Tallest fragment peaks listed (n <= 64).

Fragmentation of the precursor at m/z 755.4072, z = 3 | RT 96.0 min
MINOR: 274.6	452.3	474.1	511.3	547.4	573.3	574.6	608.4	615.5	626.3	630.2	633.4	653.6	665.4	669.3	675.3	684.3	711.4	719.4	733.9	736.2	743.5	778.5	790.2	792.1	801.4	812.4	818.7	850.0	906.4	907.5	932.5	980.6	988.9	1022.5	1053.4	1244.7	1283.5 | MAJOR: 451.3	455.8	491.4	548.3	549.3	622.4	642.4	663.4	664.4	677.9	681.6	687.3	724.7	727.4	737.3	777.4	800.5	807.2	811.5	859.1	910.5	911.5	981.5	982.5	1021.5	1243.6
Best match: (+304.21)-FLVFVAN(+0.98)FDENDPK(+304.21)
Confidence: 90%
Elemental formula: C94[13C]14H160N18[15N]4O30
Mass error: -1.1 ppm
Intensity explained: 67%
Bonds covered: 11 of 13
Precursor neutral mass: 2263.200 Da
Order not fixed by the main ion series: L2-V3, N7-F8
Identified fragments:
| m/z | ion |
|---|---|
| 451.3 | y1 |
| 548.3 | y2 |
| 274.6 | y2^2 |
| 663.4 | y3 |
| 777.4 | y4 |
| 906.4 | y5 |
| 1021.5 | y6 |
| 511.3 | y6^2 |
| 1283.5 | y8 |
| 642.4 | y8^2 |
| 677.9 | y9^2 |
| 727.4 | y10^2 |
| 452.3 | b1 |
| 664.4 | b3 |
| 811.5 | b4 |
| 910.5 | b5 |
| 981.5 | b6 |
| 491.4 | b6^2 |
| 1243.6 | b8 |
| 622.4 | b8^2 |
| 859.1 | b12^2 |
| 633.4 | y8-H2O^2 |
| 547.4 | b2-H2O |
| 850.0 | b12-H2O^2 |
| 549.3 | y2 iso1 |
| 665.4 | b3 iso1 |
| 778.5 | y4 iso1 |
| 812.4 | b4 iso1 |
| 911.5 | b5 iso1 |
| 982.5 | b6 iso1 |
| 1022.5 | y6 iso1 |
| 1244.7 | b8 iso1 |

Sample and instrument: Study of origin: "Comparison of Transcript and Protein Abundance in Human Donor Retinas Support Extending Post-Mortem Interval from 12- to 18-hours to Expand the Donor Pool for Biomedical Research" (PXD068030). organism=Homo sapiens. The protease here was trypsin. Measured on Orbitrap Eclipse (CID). Fragment masses are of low resolution, good to about 0.5 m/z.